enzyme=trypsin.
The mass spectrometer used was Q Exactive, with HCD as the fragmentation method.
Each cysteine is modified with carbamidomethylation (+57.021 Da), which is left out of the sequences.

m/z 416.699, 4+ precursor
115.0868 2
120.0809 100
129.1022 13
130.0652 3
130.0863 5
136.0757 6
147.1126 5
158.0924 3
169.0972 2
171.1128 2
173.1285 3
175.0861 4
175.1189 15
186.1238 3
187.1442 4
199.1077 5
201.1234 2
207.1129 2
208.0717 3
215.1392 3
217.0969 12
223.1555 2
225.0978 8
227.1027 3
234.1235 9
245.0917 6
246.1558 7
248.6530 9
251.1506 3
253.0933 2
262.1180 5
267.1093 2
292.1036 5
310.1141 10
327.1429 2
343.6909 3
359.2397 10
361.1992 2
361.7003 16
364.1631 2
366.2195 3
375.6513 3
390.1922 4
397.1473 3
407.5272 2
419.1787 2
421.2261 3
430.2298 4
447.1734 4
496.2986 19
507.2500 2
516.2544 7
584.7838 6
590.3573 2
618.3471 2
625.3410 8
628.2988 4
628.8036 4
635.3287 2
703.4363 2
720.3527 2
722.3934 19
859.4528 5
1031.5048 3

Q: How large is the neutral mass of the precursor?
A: It comes to 1662.767 Da, via (m/z − 1.00728) × 4.

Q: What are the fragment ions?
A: 175.1189 is y1 +R, 246.1558 is y2 +A, 359.2397 is y3 +L, 496.2986 is y4 +H, 248.6530 is y4++, 625.3410 is y5 +E, 722.3934 is y6 +P, 361.7003 is y6++, 859.4528 is y7 +H, 430.2298 is y7++, 1031.5048 is y9 +GD, 516.2544 is y9++, 584.7838 is y10++ +H, 390.1922 is y10+++, 628.2988 is y11++ +S, 262.1180 is b2 +FN, 158.0924 is y1-NH3, 421.2261 is y7-H2O++, 507.2500 is y9-H2O++, 245.0917 is b2-NH3, 234.1235 is a2, 199.1077 is internal-PE-CO, 223.1555 is internal-HL-CO, 225.0978 is internal-SH, 227.1027 is internal-PE, 251.1506 is internal-HL, 253.0933 is internal-DH, 267.1093 is internal-EH, 310.1141 is internal-HGD, 364.1631 is internal-HPE, 397.1473 is internal-SHGD, 447.1734 is internal-HGDH, 120.0809 is Imm-F, 628.8036 is y11++ M+1

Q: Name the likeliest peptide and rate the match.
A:
1) FNFSHGDHPEHLAR (99%)

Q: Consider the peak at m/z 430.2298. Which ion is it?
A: The peak at m/z 430.2298 is assigned to y7++, which represents the last 7 residues (HPEHLAR), charge 2+.